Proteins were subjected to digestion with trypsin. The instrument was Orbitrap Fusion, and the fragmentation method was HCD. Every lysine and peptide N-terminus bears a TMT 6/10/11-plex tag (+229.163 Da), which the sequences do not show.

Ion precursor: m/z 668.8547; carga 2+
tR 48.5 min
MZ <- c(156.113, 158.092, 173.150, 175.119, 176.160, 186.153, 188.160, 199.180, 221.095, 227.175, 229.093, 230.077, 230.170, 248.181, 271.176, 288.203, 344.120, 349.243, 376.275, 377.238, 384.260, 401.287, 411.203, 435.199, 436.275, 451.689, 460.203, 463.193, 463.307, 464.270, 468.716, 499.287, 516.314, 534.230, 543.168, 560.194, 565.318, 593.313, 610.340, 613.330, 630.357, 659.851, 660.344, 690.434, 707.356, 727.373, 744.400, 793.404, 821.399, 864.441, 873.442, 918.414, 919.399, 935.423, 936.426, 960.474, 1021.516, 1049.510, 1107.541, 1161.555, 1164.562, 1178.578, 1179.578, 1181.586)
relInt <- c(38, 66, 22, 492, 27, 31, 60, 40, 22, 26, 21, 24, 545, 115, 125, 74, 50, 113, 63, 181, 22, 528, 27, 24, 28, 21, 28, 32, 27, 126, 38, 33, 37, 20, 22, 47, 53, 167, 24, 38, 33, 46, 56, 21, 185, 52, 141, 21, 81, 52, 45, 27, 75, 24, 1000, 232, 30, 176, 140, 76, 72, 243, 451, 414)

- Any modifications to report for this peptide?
  None to report.

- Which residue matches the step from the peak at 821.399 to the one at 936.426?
  Peak-to-peak difference 115.027; matches aspartate (D), residue mass 115.027.

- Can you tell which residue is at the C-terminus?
  That is arginine (R).

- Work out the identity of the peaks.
  y1 +R (175.119), y2 +I (288.203), y3 +I (401.287), y4 +D (516.314), y5 +N (630.357), y6 +N (744.400), y7 +E (873.442), y8 +S (960.474), b1 +F (377.238), b2 +S (464.270), b3 +E (593.313), b4 +N (707.356), b5 +N (821.399), b6 +D (936.426), b7 +I (1049.510), y1-NH3 (158.092), y2-NH3 (271.176), y3-NH3 (384.260), y4-NH3 (499.287), y5-NH3 (613.330), y6-NH3 (727.373), b6-H2O (918.414), b6-NH3 (919.399), a1 (349.243), a2 (436.275), a3 (565.318), a5 (793.404), a7 (1021.516), parent-H2O++ (659.851), parent-NH3++ (660.344), II-CO internal (199.180), II internal (227.175), NN internal (229.093), ND internal (230.077), NND internal (344.120), cleaved tag (230.170)

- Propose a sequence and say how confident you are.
  FSENNDIIR, 0.99

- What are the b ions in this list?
  b1, b2, b3, b4, b5, b6 and b7.

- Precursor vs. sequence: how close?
  Theory gives m/z 668.8566; the error is then -2.8 ppm.

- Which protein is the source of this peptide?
  Tyrosine-protein phosphatase 69D (Ptp69D, P16620), residues 642 to 650; the same sequence is also encoded elsewhere (other genes: 1).

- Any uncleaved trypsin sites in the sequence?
  No, none.